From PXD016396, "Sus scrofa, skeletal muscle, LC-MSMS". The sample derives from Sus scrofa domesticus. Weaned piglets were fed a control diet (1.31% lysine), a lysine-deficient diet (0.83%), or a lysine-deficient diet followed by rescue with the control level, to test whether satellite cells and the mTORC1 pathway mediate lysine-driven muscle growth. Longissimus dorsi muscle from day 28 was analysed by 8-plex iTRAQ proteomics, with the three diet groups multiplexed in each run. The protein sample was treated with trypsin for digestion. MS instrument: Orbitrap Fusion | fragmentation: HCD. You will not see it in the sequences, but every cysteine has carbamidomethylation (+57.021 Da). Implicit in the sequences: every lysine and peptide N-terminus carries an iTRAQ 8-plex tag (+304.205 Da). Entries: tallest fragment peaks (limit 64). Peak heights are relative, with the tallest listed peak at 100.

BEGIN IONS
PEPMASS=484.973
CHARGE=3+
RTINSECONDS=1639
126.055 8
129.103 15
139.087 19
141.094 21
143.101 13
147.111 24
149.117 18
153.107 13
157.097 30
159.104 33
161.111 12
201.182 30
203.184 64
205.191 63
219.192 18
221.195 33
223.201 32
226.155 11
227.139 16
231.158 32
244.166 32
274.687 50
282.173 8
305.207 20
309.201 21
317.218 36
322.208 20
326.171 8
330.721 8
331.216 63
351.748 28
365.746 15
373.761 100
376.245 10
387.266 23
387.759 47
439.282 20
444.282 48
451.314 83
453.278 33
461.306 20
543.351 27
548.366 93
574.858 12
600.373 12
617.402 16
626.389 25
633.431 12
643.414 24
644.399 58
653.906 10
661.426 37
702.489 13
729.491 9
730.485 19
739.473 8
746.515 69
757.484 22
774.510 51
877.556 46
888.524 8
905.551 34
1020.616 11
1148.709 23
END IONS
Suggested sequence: RVTIMPK
Match confidence: near certain, 98%
Alternatives: none found
Chemical formula: C51[13C]14H117N17[15N]2O15S
Calculated monoisotopic mass: 1451.9108 Da
Share of listed intensity explained: 45%
Peak labels: 231.158 -> b(1) 2+ | 274.687 -> y(2) 2+ | 322.208 -> b(3)-H2O 2+ | 331.216 -> b(3) 2+ | 387.759 -> b(4) 2+ | 451.314 -> y(1) | 453.278 -> b(5) 2+ | 461.306 -> b(1) | 543.351 -> b(2)-NH3 | 548.366 -> y(2) | 633.431 -> a(3) | 643.414 -> b(3)-H2O | 644.399 -> b(3)-NH3 | 661.426 -> b(3) | 746.515 -> a(4) | 757.484 -> b(4)-NH3 | 774.510 -> b(4) | 877.556 -> a(5) | 888.524 -> b(5)-NH3 | 905.551 -> b(5)